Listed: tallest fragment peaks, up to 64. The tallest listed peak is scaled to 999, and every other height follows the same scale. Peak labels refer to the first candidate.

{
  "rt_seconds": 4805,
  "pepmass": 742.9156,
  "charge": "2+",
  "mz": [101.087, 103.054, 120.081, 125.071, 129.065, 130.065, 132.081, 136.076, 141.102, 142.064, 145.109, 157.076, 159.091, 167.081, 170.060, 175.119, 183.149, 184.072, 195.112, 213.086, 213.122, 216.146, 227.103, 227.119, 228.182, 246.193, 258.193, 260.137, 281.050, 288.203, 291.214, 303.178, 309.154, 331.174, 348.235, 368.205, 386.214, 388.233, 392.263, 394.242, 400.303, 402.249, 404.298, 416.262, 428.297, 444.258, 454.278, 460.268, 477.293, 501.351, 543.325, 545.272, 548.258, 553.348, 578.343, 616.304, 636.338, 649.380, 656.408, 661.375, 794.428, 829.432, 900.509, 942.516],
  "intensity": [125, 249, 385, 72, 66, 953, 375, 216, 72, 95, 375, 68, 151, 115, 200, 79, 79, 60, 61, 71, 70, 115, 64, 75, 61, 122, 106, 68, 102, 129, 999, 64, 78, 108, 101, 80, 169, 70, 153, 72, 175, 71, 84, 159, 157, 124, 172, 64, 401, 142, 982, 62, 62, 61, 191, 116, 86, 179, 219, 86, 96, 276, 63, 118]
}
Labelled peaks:
175.119	y1 +R
303.178	y2 +Q
548.258	y4 +NM
829.432	y7 +PAL
942.516	y8 +L
258.193	b1 +[iTRAQ4plex]-I
428.297	b3 +GL
543.325	b4 +D
656.408	b5 +L
400.303	a3
145.109	tag ion
Peptide call: [iTRAQ4plex]-IGLDLPALNMQR (confidence 0.90)
PTMs: an iTRAQ 4-plex tag on the N-terminus
Matched intensity: 24%
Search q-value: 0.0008

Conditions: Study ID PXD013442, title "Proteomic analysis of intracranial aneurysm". Taxonomy: Homo sapiens. Conditions of this sample: material: brain vessel tissue; groups in itraq mix: control and three intracranial aneurysm subgroups (pooled). Digestion of the proteins employed trypsin. Acquired on LTQ Orbitrap with HCD.